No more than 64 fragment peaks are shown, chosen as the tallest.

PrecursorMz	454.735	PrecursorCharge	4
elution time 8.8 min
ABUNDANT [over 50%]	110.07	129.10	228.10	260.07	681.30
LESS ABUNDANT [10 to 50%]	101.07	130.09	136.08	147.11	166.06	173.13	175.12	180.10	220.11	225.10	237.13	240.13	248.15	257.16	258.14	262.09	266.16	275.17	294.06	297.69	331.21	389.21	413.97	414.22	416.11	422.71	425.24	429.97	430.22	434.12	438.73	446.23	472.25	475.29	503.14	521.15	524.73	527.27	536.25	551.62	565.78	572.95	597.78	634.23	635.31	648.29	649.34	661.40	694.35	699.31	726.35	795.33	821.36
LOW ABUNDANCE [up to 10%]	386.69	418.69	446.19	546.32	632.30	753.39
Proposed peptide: VHKGSIKETHYM(ox)VDR 0.99
Chemical formula: C78H126N24O24S
Monoisotopic mass: 1814.9098 Da
Bond coverage: 9 of 14
Taxon: Homo sapiens
Precursor neutral mass: 1814.911 Da
Order not shown by the fragments: G4-I6, K7-T9, V13-D14
Annotated peaks: 110.07 = imm H; 681.30 = y5-H2O; 175.12 = y1; 136.08 = imm Y; 237.13 = b2; 258.14 = int. GSI; 635.31 = y5-CH4SO; 472.25 = y4-CH4SO; 429.97 = y14 4+; 699.31 = y5; 430.22 = y14 4+ M+1; 527.27 = y13 3+; 389.21 = y3; 438.73 = parent-CH4SO 4+; 726.35 = y12 2+; 536.25 = y4; 572.95 = y14 3+; 597.78 = y9 2+; 565.78 = y9-CH4SO 2+; 240.13 = int. GSI-H2O; 524.73 = y8-H2O 2+; 694.35 = y12-CH4SO 2+; 418.69 = y6 2+; 386.69 = y6-CH4SO 2+

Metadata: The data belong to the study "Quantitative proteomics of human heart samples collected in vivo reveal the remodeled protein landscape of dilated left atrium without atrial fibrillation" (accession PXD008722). The origin of the sample is Homo sapiens. Proteolysis was carried out with trypsin. Instrument = Q Exactive; fragmentation = HCD.